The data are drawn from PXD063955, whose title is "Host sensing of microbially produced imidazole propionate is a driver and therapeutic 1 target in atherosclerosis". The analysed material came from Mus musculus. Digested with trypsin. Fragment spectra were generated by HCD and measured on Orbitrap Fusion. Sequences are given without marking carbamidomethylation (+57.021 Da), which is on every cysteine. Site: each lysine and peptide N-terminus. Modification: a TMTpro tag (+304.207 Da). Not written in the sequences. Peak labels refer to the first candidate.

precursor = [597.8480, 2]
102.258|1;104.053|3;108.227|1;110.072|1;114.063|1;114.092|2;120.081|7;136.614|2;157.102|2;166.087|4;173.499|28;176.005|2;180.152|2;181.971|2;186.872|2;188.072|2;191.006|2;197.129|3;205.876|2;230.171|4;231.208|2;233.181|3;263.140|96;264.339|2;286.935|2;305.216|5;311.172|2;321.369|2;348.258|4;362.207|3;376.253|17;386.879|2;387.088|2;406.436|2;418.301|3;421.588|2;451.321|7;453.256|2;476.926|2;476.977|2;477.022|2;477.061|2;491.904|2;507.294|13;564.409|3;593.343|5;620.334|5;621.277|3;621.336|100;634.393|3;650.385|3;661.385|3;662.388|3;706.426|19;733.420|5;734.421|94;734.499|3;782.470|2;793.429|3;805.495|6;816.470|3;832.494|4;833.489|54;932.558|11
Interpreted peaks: 104.053: immonium M, 120.081: immonium F, 166.087: y1, 197.129: internal VP, 263.140: y2, 305.216: whole tag, 348.258: a1, 362.207: y3, 376.253: b1, 507.294: b2, 593.343: a3, 621.336: b3, 706.426: a4, 734.421: b4, 805.495: a5, 816.470: b5-17, 833.489: b5, 932.558: b6
Hits: {"AMNIVVPF": "near certain"}
PTMs: only the fixed ones
Formula: C50[13C]7H92N10[15N]2O13S
Monoisotopic mass: 1193.6803 Da
Precursor mass error: +1.0 ppm
Bond coverage: 7 of 7
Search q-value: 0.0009
Termini: one end was not made by the enzyme